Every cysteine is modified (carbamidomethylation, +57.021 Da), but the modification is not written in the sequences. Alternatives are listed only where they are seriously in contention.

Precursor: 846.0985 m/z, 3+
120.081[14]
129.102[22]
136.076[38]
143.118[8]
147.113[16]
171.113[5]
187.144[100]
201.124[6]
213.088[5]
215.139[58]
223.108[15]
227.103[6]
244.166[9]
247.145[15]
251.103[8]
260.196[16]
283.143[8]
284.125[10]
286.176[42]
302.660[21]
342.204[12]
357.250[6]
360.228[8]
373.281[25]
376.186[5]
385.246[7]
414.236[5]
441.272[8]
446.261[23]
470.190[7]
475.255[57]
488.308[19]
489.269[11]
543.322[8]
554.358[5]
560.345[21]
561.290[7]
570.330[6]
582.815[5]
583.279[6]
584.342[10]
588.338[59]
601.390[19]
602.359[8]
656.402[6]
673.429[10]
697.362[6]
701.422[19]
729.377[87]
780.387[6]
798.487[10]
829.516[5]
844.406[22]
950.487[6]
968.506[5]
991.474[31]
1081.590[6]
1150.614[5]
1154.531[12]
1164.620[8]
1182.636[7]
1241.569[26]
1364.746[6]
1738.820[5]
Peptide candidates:
#1 TIAVGDKLPDATLSYFDPADGELK (0.99)
PTMs: none | Chemical formula: C114H178N26O39 | Theoretical neutral mass: 2535.2745 Da | Matched intensity: 60% | Bonds covered: 15 of 23 | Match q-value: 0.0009 | Protein match: Glutaredoxin-dependent peroxiredoxin (LOC100844889, I1HY81) | Observed mass: 2535.274 Da | Termini: one end was not made by the enzyme
Peak labels: 147.113: y1 | 260.196: y2 | 446.261: y4 | 561.290: y5 | 729.377: y7 | 844.406: y8 | 991.474: y9 | 1154.531: y10 | 1241.569: y11 | 1738.820: y16 | 215.139: b2 | 286.176: b3 | 385.246: b4 | 1081.590: b11 | 1182.636: b12 | 129.102: y1-H2O | 1164.620: b12-H2O | 582.815: b12-H2O++ | 1364.746: b14-H2O | 187.144: a2 | 357.250: a4 | 143.118: internal-AV-CO | 171.113: internal-AV | 201.124: internal-LS | 213.088: internal-PD | 223.108: internal-SY-CO | 251.103: internal-SY | 284.125: internal-PDA | 414.236: internal-GDKL | 470.190: internal-PADGE | 120.081: immonium F | 136.076: immonium Y

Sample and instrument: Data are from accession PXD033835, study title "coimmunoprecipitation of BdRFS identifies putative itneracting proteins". Sample source (organism): Brachypodium distachyon. The study looks for proteins that interact with the Brachypodium distachyon Regulator of Stress and Flowering protein (BdRFS) in healthy leaf tissue. An N-terminally His-SUMO-tagged BdRFS, truncated by its first 45 residues to make it soluble, was used as bait for co-immunoprecipitation, and the eluted proteins were identified by LC-MS/MS. The sample: material: leaf; health: healthy; extract: co-immunoprecipitation eluate, in-gel trypsin digest. enzyme=trypsin. Fragmentation was carried out by HCD, with Q Exactive HF as the instrument.